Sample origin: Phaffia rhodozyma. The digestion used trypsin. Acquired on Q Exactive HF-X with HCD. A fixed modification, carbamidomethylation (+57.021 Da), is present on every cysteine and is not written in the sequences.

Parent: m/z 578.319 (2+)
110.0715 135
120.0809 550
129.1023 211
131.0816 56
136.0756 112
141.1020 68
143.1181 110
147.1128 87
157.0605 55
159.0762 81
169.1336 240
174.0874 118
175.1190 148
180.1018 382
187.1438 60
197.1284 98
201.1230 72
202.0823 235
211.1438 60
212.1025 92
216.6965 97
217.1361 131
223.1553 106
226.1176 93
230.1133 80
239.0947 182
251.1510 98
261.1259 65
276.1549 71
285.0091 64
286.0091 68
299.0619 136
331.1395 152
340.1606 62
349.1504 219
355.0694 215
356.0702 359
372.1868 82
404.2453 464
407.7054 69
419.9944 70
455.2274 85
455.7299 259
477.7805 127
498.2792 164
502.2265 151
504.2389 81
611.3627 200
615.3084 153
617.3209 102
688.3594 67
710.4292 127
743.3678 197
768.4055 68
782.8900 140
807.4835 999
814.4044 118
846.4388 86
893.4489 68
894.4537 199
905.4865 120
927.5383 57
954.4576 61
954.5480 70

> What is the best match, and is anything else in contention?
NSFPVIHSVR [firm]

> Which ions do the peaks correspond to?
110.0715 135 imm. H
120.0809 550 imm. F
129.1023 211 unassigned
131.0816 56 unassigned
136.0756 112 unassigned
141.1020 68 unassigned
143.1181 110 unassigned
147.1128 87 unassigned
157.0605 55 unassigned
159.0762 81 unassigned
169.1336 240 unassigned
174.0874 118 a2
175.1190 148 y1
180.1018 382 unassigned
187.1438 60 unassigned
197.1284 98 unassigned
201.1230 72 unassigned
202.0823 235 b2
211.1438 60 unassigned
212.1025 92 unassigned
216.6965 97 unassigned
217.1361 131 unassigned
223.1553 106 unassigned
226.1176 93 unassigned
230.1133 80 unassigned
239.0947 182 unassigned
251.1510 98 unassigned
261.1259 65 unassigned
276.1549 71 unassigned
285.0091 64 unassigned
286.0091 68 unassigned
299.0619 136 unassigned
331.1395 152 b3-H2O
340.1606 62 unassigned
349.1504 219 b3
355.0694 215 unassigned
356.0702 359 unassigned
372.1868 82 unassigned
404.2453 464 y7^2
407.7054 69 unassigned
419.9944 70 unassigned
455.2274 85 unassigned
455.7299 259 unassigned
477.7805 127 y8^2
498.2792 164 y4
502.2265 151 unassigned
504.2389 81 unassigned
611.3627 200 y5
615.3084 153 unassigned
617.3209 102 unassigned
688.3594 67 unassigned
710.4292 127 y6
743.3678 197 unassigned
768.4055 68 unassigned
782.8900 140 unassigned
807.4835 999 y7
814.4044 118 unassigned
846.4388 86 unassigned
893.4489 68 unassigned
894.4537 199 unassigned
905.4865 120 unassigned
927.5383 57 unassigned
954.4576 61 unassigned
954.5480 70 y8

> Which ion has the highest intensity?
The identity of the m/z 807.4835 peak is y7: the last 7 residues (PVIHSVR), charge 1+.

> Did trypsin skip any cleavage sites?
There are none.

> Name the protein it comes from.
Ribosomal protein S8 (A0A0F7SVX9), residues 83 to 92.